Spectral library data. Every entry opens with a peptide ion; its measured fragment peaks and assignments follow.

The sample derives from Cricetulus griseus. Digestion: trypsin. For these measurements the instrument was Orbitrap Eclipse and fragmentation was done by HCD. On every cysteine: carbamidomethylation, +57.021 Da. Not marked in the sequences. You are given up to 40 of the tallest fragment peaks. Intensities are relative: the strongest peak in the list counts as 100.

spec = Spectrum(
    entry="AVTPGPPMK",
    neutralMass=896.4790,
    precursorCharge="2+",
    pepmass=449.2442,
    msms=[(101.071, 23), (102.055, 21), (110.071, 42), (116.071, 16), (119.081, 18), (120.081, 91), (129.102, 72, "y1-H2O"), (130.086, 22, "y1-NH3"), (136.075, 44), (143.117, 98, "a2"), (145.097, 16), (147.113, 40, "y1"), (161.092, 22), (171.112, 84, "b2"), (173.092, 17), (175.119, 46), (189.087, 21), (199.180, 32), (201.123, 34, "internal VT"), (248.124, 52), (262.122, 18), (272.163, 17, "b3"), (275.173, 19), (313.669, 63, "y6(2+)"), (319.634, 56), (345.224, 42), (355.188, 17, "y7-H2O(2+)"), (361.655, 16), (364.194, 27, "y7(2+)"), (370.158, 27), (458.307, 42), (459.303, 27), (472.257, 28, "y4"), (529.277, 41, "y5"), (605.377, 20), (610.401, 19), (626.331, 100, "y6"), (638.270, 18), (709.383, 36), (727.380, 51, "y7")]
)
Probability: 0.99

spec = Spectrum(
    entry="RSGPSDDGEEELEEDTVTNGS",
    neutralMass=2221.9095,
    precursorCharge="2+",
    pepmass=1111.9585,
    msms=[(172.072, 16, "internal NG"), (216.097, 40, "internal TN"), (259.101, 19, "y3-H2O"), (273.118, 17, "internal TNG"), (277.114, 19, "y3"), (343.124, 20), (360.150, 39, "y4-H2O"), (361.135, 44, "y4-NH3"), (378.160, 53, "y4"), (477.230, 16, "y5"), (580.229, 23, "b11(2+)"), (600.271, 21, "b6"), (636.772, 20, "b12(2+)"), (701.292, 33, "b13(2+)"), (715.298, 46, "b7"), (765.815, 19, "b14(2+)"), (814.322, 16, "b15-H2O(2+)"), (823.325, 33, "b15(2+)"), (855.839, 22), (864.847, 68, "b16-H2O(2+)"), (873.850, 65, "b16(2+)"), (900.373, 16), (901.368, 35, "b9"), (914.380, 27, "b17-H2O(2+)"), (964.903, 20, "b18-H2O(2+)"), (973.921, 27, "b18(2+)"), (1030.401, 46, "b10"), (1059.446, 26, "b20(2+)"), (1094.448, 15), (1159.440, 75, "b11"), (1272.532, 100, "b12"), (1401.561, 88, "b13"), (1530.620, 53, "b14"), (1645.644, 55, "b15"), (1728.699, 16, "b16-H2O"), (1746.689, 50, "b16"), (1817.783, 26), (1818.765, 17), (1845.760, 96, "b17"), (1946.809, 15, "b18")]
)
Probability: 0.99